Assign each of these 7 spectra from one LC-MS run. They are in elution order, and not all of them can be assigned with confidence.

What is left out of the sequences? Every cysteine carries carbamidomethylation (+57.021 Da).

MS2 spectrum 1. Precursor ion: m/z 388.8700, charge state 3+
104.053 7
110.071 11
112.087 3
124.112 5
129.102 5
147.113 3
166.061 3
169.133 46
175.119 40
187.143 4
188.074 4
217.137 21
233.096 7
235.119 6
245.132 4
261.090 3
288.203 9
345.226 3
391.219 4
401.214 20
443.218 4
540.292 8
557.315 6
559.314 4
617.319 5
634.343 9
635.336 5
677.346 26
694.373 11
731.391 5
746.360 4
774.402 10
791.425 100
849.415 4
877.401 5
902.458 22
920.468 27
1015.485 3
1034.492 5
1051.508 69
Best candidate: LMEPHRPER
Confidence in the match: confident, 98%
Calculated mass: 1163.5870 Da | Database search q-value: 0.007 | Observed mass: 1163.588 Da
Peak annotations: {"imm. M": 104.053, "imm. H": 110.071, "imm. R-17": 112.087, "y1": 175.119, "a2": 217.137, "int. ME-28": 233.096, "int. PH": 235.119, "b2": 245.132, "int. ME": 261.090, "int. PHR": 391.219, "y3": 401.214, "y4-17": 540.292, "y4": 557.315, "int. PHRPE": 617.319, "y5-17": 677.346, "y5": 694.373, "y6-17": 774.402, "y6": 791.425, "y7-18": 902.458, "y7": 920.468, "y8": 1051.508}

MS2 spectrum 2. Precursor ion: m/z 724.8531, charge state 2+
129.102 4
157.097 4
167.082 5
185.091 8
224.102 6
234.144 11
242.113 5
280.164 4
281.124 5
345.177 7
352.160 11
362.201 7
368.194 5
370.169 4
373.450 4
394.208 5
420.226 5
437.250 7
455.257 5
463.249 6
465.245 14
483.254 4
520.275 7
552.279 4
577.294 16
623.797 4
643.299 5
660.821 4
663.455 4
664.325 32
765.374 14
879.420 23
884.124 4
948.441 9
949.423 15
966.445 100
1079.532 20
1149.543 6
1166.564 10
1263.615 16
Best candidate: no confident match
Observed mass: 1447.692 Da

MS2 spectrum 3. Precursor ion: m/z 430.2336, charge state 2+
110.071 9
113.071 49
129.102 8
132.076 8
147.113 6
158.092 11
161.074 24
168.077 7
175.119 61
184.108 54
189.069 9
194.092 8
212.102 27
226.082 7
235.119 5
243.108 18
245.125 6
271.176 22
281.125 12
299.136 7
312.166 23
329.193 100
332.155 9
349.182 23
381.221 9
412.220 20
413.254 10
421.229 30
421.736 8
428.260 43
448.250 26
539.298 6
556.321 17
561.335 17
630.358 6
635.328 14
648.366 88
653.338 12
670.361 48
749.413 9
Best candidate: not identified
Observed mass: 858.453 Da

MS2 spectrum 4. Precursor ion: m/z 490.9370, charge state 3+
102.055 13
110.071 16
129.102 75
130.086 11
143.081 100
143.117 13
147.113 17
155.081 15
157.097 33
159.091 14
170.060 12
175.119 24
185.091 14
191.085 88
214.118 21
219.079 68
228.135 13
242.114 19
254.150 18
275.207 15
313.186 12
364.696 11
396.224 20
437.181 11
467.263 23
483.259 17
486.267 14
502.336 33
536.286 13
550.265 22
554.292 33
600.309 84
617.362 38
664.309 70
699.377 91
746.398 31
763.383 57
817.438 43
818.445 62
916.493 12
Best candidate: unidentified
Observed mass: 1469.789 Da

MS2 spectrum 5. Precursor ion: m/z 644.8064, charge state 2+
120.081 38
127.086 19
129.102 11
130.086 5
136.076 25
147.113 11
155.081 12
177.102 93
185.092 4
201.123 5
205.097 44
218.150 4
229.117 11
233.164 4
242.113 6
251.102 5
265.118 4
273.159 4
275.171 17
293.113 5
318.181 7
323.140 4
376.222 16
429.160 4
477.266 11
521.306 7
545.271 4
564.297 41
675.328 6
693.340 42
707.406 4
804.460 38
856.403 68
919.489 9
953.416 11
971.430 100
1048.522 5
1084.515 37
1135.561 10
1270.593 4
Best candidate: unidentified
Observed mass: 1287.598 Da

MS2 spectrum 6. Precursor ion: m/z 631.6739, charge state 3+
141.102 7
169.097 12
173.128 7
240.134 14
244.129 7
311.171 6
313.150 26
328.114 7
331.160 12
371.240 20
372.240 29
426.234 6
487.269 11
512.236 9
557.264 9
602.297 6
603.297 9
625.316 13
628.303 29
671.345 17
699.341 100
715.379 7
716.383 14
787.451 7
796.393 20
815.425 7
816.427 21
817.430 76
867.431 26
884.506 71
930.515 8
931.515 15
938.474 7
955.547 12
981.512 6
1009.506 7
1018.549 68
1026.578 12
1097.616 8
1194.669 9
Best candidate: unidentified
Observed mass: 1892.000 Da

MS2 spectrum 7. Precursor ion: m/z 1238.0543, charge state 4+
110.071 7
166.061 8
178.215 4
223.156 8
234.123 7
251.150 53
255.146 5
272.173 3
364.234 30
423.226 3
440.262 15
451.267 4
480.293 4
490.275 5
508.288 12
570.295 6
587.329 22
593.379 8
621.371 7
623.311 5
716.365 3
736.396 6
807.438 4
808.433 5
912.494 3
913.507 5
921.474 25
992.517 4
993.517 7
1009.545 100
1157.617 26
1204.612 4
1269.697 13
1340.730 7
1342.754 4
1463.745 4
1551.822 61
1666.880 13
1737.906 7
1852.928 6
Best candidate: none found
Observed mass: 4948.188 Da

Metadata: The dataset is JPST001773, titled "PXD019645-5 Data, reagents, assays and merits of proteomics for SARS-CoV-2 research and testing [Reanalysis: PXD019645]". Deep-scale proteomes of cell line models used in SARS-CoV-2 research (Calu-3, Caco-2, ACE2-transfected A549, Vero E6) and proteome changes upon viral infection of Vero E6 cells, reanalysed here. Proteins were proteolysed with trypsin. MS/MS acquired on Orbitrap Fusion Lumos.